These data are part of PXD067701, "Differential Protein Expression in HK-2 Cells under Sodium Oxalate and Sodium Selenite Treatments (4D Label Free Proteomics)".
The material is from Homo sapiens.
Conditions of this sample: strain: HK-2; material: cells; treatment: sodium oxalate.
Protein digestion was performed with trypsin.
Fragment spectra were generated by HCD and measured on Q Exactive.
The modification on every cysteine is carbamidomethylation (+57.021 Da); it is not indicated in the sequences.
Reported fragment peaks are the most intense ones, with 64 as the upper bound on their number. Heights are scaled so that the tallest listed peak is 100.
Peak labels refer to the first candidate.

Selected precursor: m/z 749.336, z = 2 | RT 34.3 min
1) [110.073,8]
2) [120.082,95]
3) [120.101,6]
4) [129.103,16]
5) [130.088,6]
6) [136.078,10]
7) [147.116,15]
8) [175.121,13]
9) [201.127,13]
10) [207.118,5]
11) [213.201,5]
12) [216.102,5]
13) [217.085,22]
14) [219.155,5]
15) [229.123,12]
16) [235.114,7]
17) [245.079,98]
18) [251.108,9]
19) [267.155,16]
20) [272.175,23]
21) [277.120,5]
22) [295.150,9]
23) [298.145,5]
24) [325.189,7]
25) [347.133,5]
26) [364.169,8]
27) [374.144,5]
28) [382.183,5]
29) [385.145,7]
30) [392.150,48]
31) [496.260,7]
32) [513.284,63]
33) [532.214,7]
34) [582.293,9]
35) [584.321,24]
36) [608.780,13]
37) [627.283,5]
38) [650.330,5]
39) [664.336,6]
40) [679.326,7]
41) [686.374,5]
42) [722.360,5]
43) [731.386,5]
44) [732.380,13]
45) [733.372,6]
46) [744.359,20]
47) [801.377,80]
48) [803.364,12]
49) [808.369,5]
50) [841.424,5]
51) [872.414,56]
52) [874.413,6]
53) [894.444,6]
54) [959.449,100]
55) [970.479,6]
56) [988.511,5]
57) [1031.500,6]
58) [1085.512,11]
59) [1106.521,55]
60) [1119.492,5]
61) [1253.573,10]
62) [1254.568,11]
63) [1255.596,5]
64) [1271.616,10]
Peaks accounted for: 175.121 is y1+; 272.175 is y2+; 513.284 is y5+; 584.321 is y6+; 744.359 is y7+; 801.377 is y8+; 872.414 is y9+; 959.449 is y10+; 1106.521 is y11+; 245.079 is b2+; 392.150 is b3+; 496.260 is y5-NH3+; 364.169 is y7-NH3++; 217.085 is a2+; 216.102 is internal SAG; 267.155 is internal FF-CO; 277.120 is internal EF; 295.150 is internal FF; 382.183 is internal FFS; 120.082 is F immonium
Best candidate: DEFFSAGCAPGSPR (confidence 99%)
Modifications: only the fixed ones | Chemical formula: C64H92N18O22S | Calculated mass: 1496.6354 Da | Matched intensity: 69% | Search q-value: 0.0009 | Taxon: Bos taurus | Cleavage: one end was not made by the enzyme | Residues whose order the peaks leave open: D1-E2, P10-S12